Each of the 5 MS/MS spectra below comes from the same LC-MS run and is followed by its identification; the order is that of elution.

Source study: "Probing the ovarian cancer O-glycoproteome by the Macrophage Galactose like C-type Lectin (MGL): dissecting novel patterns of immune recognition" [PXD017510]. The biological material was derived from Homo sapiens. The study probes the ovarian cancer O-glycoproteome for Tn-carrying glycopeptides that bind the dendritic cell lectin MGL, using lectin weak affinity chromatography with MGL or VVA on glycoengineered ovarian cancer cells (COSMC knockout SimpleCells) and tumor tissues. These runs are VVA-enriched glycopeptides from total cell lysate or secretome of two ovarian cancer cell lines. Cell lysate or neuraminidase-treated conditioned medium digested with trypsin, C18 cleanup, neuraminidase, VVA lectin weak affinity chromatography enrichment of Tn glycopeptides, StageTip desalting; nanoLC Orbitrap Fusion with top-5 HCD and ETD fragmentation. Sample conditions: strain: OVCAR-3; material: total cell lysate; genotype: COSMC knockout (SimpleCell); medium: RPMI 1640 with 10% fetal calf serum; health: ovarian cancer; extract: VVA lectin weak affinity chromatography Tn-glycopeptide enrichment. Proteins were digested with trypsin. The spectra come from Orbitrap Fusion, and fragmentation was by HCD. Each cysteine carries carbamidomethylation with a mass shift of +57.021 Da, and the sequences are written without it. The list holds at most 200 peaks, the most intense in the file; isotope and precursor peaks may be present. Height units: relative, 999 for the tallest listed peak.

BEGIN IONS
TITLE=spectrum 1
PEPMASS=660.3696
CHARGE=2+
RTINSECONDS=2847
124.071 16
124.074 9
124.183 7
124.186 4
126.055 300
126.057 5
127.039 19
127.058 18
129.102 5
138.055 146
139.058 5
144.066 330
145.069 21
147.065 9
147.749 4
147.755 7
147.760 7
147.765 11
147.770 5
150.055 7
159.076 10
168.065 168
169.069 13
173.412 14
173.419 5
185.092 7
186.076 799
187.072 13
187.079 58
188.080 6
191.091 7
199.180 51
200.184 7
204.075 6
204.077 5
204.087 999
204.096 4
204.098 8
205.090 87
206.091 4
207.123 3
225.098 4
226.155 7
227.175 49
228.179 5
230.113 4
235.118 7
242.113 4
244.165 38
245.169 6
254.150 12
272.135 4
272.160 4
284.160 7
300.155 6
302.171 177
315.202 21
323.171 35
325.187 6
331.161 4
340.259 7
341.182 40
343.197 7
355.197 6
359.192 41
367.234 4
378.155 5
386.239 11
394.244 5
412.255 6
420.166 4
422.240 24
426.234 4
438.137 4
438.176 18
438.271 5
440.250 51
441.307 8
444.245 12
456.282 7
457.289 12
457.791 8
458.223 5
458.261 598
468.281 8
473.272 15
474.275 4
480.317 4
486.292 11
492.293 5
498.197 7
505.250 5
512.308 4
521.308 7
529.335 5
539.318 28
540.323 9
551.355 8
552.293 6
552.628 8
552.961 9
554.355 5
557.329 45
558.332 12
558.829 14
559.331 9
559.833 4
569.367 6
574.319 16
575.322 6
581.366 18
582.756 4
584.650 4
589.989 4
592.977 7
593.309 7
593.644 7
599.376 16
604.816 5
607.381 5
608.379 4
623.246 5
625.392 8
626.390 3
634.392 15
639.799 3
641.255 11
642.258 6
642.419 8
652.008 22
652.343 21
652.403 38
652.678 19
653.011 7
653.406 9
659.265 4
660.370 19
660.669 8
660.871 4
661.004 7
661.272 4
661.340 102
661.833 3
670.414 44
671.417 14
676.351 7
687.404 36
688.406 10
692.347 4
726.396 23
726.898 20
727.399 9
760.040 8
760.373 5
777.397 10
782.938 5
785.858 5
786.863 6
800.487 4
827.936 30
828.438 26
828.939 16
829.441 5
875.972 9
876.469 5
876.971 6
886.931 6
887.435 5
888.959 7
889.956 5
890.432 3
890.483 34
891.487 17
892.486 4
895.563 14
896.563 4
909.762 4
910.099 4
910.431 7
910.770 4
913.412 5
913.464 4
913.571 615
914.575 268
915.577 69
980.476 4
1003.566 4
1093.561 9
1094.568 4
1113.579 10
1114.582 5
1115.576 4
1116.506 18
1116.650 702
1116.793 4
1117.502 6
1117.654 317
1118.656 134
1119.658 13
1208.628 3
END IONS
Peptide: ILLTSAAPK plus O-linked sugar of composition HexNAc2 (+406.159 Da), site not determined, probability 0.90
Peak identities:
y1-H2O 129.10
oxonium HexNAc fragment 138.06
oxonium HexNAc fragment isotope 139.06
oxonium HexNAc fragment 144.07
oxonium HexNAc fragment isotope 145.07
int. SA 159.08
oxonium HexNAc-2H2O 168.07
oxonium HexNAc-2H2O isotope 169.07
oxonium HexNAc-H2O 186.08
oxonium HexNAc-H2O isotope 187.08
a2 199.18
a2 isotope 200.18
oxonium HexNAc 204.09
oxonium HexNAc isotope 205.09
oxonium HexNAc 2nd isotope 206.09
y2-H2O 226.16
b2 227.18
b2 isotope 228.18
int. SAA 230.11
y2 244.17
y2 isotope 245.17
int. LTS-H2O 284.16
int. LTS 302.17
y3 315.20
int. TSAA 331.16
y4 386.24
Y0++ 457.29
Y0++ isotope 457.79
y5 473.27
y5 isotope 474.28
Y1++ 558.83
Y1++ isotope 559.33
Y1++ 2nd isotope 559.83
y6 574.32
y6 isotope 575.32
b6-H2O 581.37
b6 599.38
a7 642.42
b7-H2O 652.40
b7-H2O isotope 653.41
precursor++ 660.37
precursor++ isotope 660.87
b7 670.41
b7 isotope 671.42
y7 687.40
y7 isotope 688.41
Y0 913.57
Y0 isotope 914.58
Y0 2nd isotope 915.58
Y1 1116.65
Y1 isotope 1117.65
Y1 2nd isotope 1118.66
Y1 3rd isotope 1119.66

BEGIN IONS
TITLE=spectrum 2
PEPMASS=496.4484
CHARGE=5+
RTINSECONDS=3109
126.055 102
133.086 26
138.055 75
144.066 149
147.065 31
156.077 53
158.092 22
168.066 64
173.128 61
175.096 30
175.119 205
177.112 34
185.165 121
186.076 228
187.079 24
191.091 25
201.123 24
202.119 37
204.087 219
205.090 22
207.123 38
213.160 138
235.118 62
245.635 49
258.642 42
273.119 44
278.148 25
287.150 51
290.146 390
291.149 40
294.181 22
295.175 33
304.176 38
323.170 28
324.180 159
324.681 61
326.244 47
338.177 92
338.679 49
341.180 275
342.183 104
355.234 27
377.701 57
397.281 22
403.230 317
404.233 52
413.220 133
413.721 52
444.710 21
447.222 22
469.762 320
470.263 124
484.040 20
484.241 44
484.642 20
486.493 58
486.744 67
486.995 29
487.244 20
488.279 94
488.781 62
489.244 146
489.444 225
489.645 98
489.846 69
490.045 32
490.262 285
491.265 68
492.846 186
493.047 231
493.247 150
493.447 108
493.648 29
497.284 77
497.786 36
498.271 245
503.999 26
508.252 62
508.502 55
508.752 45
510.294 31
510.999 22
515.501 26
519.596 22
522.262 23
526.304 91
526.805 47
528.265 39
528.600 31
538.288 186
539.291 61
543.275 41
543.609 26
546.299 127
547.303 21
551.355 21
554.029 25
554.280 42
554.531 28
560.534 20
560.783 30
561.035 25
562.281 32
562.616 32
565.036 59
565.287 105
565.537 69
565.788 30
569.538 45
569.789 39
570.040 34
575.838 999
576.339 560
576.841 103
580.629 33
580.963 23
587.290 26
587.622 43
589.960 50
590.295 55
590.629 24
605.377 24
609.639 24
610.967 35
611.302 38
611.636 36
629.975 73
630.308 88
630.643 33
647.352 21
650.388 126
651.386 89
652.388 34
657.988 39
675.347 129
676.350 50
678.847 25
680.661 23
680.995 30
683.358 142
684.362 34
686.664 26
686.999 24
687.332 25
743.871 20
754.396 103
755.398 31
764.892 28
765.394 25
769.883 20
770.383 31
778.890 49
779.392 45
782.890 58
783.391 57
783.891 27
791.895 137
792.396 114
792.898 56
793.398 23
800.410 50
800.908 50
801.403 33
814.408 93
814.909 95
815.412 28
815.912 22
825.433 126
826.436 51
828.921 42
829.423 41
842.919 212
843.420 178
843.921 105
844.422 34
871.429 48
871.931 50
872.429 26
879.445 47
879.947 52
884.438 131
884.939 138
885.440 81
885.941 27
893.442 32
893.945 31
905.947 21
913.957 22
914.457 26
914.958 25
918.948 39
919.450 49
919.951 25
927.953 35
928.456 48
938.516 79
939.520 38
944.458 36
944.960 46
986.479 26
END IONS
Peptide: FRPHHPEERPTTAAGTSLDR plus O-linked sugar of composition HexNAc1 (+203.079 Da), site not determined, probability 0.90
Peak identities:
oxonium HexNAc fragment 138.06
oxonium HexNAc fragment 144.07
oxonium HexNAc-2H2O 168.07
y1 175.12
oxonium HexNAc-H2O 186.08
oxonium HexNAc-H2O isotope 187.08
y3++ 202.12
oxonium HexNAc 204.09
oxonium HexNAc isotope 205.09
y4++ 245.64
y2-NH3 273.12
b2-NH3 287.15
y2 290.15
y2 isotope 291.15
b2 304.18
b5++ 338.18
b5++ isotope 338.68
b6-H2O++ 377.70
y3 403.23
y3 isotope 404.23
y4 490.26
y4 isotope 491.27
a4 510.29
b4 538.29
b4 isotope 539.29
b14+++ 543.28
b14+++ isotope 543.61
b15+++ 562.28
b15+++ isotope 562.62
Y0++++ 569.54
Y0++++ isotope 569.79
Y0++++ 2nd isotope 570.04
a5 647.35
y18+++ 657.99
b5 675.35
b5 isotope 676.35
b6-H2O 754.40
b6-H2O isotope 755.40
b13-NH3++ 770.38
b13++ 778.89
b13++ isotope 779.39
y15-H2O++ 791.90
y15-H2O++ isotope 792.40
y15-H2O++ 2nd isotope 792.90
y15-H2O++ 3rd isotope 793.40
b14++ 814.41
b14++ isotope 814.91
b14++ 2nd isotope 815.41
b14++ 3rd isotope 815.91
b15++ 842.92
b15++ isotope 843.42
b15++ 2nd isotope 843.92
b15++ 3rd isotope 844.42
b16-H2O++ 884.44
b16-H2O++ isotope 884.94
b16-H2O++ 2nd isotope 885.44
b16-H2O++ 3rd isotope 885.94
b16++ 893.44
b16++ isotope 893.95
b17-H2O++ 927.95
b17-H2O++ isotope 928.46

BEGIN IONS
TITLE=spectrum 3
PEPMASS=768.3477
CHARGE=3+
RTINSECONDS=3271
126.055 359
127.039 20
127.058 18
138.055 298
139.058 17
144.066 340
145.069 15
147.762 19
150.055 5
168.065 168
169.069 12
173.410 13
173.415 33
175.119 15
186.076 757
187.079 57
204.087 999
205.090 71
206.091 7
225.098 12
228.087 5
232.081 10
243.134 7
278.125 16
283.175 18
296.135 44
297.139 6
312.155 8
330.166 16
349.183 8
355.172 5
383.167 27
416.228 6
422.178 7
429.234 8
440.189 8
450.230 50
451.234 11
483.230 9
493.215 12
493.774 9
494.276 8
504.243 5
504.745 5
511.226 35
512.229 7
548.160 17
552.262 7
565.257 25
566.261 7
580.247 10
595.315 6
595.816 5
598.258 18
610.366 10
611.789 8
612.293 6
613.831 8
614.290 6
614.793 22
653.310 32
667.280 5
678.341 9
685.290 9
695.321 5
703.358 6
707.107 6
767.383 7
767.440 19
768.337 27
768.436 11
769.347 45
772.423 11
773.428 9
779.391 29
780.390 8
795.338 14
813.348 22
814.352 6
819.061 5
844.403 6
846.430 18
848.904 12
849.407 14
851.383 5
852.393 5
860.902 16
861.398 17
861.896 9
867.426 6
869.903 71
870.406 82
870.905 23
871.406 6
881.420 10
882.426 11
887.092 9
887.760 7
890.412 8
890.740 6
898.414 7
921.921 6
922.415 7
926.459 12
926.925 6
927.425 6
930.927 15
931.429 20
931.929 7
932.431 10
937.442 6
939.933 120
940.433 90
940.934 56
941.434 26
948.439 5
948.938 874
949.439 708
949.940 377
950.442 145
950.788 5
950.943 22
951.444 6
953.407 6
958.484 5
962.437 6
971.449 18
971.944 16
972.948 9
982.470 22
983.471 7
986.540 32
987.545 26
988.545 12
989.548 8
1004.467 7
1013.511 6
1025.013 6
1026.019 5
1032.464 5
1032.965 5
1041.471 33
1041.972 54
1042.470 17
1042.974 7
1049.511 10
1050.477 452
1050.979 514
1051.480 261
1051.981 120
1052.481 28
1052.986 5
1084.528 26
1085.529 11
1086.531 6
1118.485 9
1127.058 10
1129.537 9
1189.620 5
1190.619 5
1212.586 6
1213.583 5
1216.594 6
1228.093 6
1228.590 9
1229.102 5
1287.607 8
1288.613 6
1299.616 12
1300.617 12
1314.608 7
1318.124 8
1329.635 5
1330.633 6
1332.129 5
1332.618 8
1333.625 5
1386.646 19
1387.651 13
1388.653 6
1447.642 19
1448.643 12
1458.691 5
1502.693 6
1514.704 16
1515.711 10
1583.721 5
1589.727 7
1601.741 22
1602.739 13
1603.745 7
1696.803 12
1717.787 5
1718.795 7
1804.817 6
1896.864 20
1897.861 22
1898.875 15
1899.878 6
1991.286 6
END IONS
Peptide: TGHSGASSQGTFTLDTSSR and O-linked sugar of composition HexNAc2 (+406.159 Da), position not fixed by the fragments, probability 0.90
Peak identities:
oxonium HexNAc fragment 138.06
oxonium HexNAc fragment isotope 139.06
oxonium HexNAc fragment 144.07
oxonium HexNAc fragment isotope 145.07
oxonium HexNAc-2H2O 168.07
oxonium HexNAc-2H2O isotope 169.07
y1 175.12
oxonium HexNAc-H2O 186.08
oxonium HexNAc-H2O isotope 187.08
oxonium HexNAc 204.09
oxonium HexNAc isotope 205.09
oxonium HexNAc 2nd isotope 206.09
int. HS 225.10
b3-H2O 278.13
b3 296.14
b3 isotope 297.14
int. TLD-H2O 312.16
int. TLD 330.17
a4 355.17
b4 383.17
y4 450.23
y4 isotope 451.23
a6 483.23
b6-H2O 493.22
b6 511.23
b6 isotope 512.23
y5 565.26
y5 isotope 566.26
b7-H2O 580.25
b7 598.26
y7 779.39
y7 isotope 780.39
b9-H2O 795.34
b9 813.35
b9 isotope 814.35
y17-H2O++ 860.90
y17-H2O++ isotope 861.40
y17-H2O++ 2nd isotope 861.90
y17++ 869.90
y17++ isotope 870.41
y17++ 2nd isotope 870.91
y17++ 3rd isotope 871.41
y8 926.46
Y0++ 948.94
Y0++ isotope 949.44
Y0++ 2nd isotope 949.94
Y0++ 3rd isotope 950.44
Y1++ 1050.48
Y1++ isotope 1050.98
Y1++ 2nd isotope 1051.48
Y1++ 3rd isotope 1051.98
y10 1084.53
y10 isotope 1085.53
y10 2nd isotope 1086.53
y12 1299.62
y12 isotope 1300.62
y13 1386.65
y13 isotope 1387.65
y13 2nd isotope 1388.65
b15 1447.64
b15 isotope 1448.64
y15 1514.70
y15 isotope 1515.71
y16 1601.74
y16 isotope 1602.74
y16 2nd isotope 1603.75
Y0 1896.86
Y0 isotope 1897.86
Y0 2nd isotope 1898.88
Y0 3rd isotope 1899.88

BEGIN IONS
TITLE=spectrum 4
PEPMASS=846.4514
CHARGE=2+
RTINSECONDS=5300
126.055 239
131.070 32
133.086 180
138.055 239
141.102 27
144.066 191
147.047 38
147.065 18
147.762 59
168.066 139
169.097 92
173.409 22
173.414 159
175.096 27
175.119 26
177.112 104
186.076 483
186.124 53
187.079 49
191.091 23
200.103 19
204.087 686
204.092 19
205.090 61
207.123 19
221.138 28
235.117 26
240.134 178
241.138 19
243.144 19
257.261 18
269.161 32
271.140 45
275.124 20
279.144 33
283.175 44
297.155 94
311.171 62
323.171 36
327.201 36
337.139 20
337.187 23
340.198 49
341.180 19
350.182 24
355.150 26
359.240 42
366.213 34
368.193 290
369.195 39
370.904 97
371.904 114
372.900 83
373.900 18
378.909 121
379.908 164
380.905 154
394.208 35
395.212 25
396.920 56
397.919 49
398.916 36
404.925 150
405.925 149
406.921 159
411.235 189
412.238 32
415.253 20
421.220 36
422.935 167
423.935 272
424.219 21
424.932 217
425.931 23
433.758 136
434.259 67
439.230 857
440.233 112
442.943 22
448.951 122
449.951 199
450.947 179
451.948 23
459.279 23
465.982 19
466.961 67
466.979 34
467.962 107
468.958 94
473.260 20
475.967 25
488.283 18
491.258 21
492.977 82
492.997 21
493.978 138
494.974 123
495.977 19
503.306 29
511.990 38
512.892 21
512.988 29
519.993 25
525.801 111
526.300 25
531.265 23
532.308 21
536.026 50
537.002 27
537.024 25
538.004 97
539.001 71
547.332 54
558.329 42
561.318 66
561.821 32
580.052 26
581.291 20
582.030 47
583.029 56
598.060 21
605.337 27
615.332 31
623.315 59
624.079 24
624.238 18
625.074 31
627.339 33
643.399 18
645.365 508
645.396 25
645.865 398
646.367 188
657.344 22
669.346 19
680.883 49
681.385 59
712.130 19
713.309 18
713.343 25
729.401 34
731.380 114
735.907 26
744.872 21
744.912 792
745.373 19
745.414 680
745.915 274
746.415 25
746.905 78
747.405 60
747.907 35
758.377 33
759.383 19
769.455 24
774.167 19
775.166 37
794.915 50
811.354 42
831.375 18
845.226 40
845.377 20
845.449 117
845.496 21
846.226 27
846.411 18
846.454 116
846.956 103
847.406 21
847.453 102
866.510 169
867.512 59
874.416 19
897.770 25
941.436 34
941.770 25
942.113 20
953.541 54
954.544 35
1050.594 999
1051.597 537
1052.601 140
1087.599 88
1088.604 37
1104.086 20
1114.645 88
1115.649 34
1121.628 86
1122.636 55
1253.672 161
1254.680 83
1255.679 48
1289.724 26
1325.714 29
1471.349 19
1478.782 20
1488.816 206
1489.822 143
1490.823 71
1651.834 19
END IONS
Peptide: AGAPAAPS[+203.0794]PPALELAR, probability 0.90
Modifications: O-linked sugar of composition HexNAc1 on S8 | Residues whose order the peaks leave open: A1-G2, P9-E13, L14-A15
Peak identities:
oxonium HexNAc fragment 138.06
int. AP-CO 141.10
oxonium HexNAc fragment 144.07
oxonium HexNAc-2H2O 168.07
int. AP 169.10
y1 175.12
oxonium HexNAc-H2O 186.08
oxonium HexNAc-H2O isotope 187.08
oxonium HexNAc 204.09
oxonium HexNAc isotope 205.09
int. APA 240.13
int. APA isotope 241.14
a4 269.16
b4-H2O 279.14
b4 297.16
int. APAA 311.17
int. PAAP 337.19
a5 340.20
y3 359.24
b5 368.19
b5 isotope 369.20
a6 411.24
a6 isotope 412.24
b6-H2O 421.22
int. PAAPS 424.22
y8++ 433.76
y8++ isotope 434.26
b6 439.23
b6 isotope 440.23
y10++ 525.80
y10++ isotope 526.30
y11++ 561.32
y11++ isotope 561.82
b8 623.32
y13++ 645.37
y13++ isotope 645.87
y13++ 2nd isotope 646.37
y14++ 680.88
y14++ isotope 681.39
Y0++ 744.91
Y0++ isotope 745.41
Y0++ 2nd isotope 745.92
Y0++ 3rd isotope 746.42
precursor++ 846.45
precursor++ isotope 846.96
precursor++ 2nd isotope 847.45
y8 866.51
y8 isotope 867.51
y9 953.54
y9 isotope 954.54
y10 1050.59
y10 isotope 1051.60
y10 2nd isotope 1052.60
y11 1121.63
y11 isotope 1122.64
y13 1289.72
Y0 1488.82
Y0 isotope 1489.82
Y0 2nd isotope 1490.82

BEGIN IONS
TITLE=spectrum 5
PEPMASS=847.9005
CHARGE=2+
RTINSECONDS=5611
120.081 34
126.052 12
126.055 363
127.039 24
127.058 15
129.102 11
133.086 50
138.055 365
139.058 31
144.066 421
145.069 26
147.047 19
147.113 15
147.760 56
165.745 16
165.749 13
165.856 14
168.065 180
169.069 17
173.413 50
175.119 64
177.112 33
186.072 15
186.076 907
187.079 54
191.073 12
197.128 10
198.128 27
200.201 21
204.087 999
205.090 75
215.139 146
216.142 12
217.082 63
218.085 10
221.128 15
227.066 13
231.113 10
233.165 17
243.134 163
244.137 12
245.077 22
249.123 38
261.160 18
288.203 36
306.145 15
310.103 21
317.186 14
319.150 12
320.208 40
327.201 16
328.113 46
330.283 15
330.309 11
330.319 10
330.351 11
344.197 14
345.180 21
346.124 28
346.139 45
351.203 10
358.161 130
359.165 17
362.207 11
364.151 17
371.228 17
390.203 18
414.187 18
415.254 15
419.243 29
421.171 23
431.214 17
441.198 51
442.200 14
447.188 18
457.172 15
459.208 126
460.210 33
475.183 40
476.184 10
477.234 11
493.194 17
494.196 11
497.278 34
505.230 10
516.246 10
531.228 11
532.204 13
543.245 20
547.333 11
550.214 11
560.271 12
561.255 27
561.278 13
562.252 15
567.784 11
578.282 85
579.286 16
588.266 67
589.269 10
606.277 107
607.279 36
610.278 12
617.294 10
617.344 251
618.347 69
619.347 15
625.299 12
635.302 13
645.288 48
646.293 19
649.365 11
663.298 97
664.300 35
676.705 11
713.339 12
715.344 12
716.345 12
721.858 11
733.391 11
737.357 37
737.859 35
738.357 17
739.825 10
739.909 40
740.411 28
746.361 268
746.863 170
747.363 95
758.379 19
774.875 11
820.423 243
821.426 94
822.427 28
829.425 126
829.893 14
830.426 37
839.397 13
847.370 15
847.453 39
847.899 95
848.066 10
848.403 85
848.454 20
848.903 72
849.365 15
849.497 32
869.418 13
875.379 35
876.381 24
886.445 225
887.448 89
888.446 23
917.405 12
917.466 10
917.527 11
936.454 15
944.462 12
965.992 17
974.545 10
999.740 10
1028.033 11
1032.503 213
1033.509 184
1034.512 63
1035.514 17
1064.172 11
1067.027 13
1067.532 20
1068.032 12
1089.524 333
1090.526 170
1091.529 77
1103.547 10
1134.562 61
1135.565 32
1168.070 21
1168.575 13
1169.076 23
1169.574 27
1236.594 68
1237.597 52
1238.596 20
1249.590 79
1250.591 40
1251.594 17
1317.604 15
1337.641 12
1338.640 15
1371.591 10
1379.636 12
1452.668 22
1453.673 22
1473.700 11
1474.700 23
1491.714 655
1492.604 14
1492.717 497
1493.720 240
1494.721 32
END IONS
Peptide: LEDTFGPDPTMIR with O-linked sugar of composition HexNAc1 (+203.079 Da) (unlocalised), probability 0.90
Peak identities:
imm. F 120.08
oxonium HexNAc fragment 138.06
oxonium HexNAc fragment isotope 139.06
oxonium HexNAc fragment 144.07
oxonium HexNAc fragment isotope 145.07
oxonium HexNAc-2H2O 168.07
oxonium HexNAc-2H2O isotope 169.07
y1 175.12
oxonium HexNAc-H2O 186.08
oxonium HexNAc-H2O isotope 187.08
oxonium HexNAc 204.09
oxonium HexNAc isotope 205.09
a2 215.14
a2 isotope 216.14
int. DT 217.08
int. DT isotope 218.09
int. TF-CO 221.13
int. ED-H2O 227.07
int. TF-H2O 231.11
b2 243.13
b2 isotope 244.14
int. ED 245.08
int. TF 249.12
y2 288.20
int. TFG 306.15
int. EDT-H2O 328.11
int. EDT 346.12
int. DTF-H2O 346.14
b3 358.16
b3 isotope 359.17
int. DTF 364.15
y3 419.24
int. DTFG 421.17
a4 431.21
b4-H2O 441.20
b4-H2O isotope 442.20
b4 459.21
b4 isotope 460.21
int. EDTF 493.19
int. EDTF isotope 494.20
a5 578.28
a5 isotope 579.29
b5-H2O 588.27
b5-H2O isotope 589.27
b5 606.28
b5 isotope 607.28
y5 617.34
y5 isotope 618.35
y5 2nd isotope 619.35
a6 635.30
b6-H2O 645.29
b6-H2O isotope 646.29
b6 663.30
b6 isotope 664.30
Y0++ 746.36
Y0++ isotope 746.86
Y0++ 2nd isotope 747.36
y7 829.43
y7 isotope 830.43
precursor++ 847.90
precursor++ isotope 848.40
precursor++ 2nd isotope 848.90
y8-NH3 869.42
b8 875.38
b8 isotope 876.38
y8 886.45
y8 isotope 887.45
y8 2nd isotope 888.45
y10 1134.56
y10 isotope 1135.57
y11 1249.59
y11 isotope 1250.59
y11 2nd isotope 1251.59
b12 1317.60
Y0 1491.71
Y0 isotope 1492.72
Y0 2nd isotope 1493.72
Y0 3rd isotope 1494.72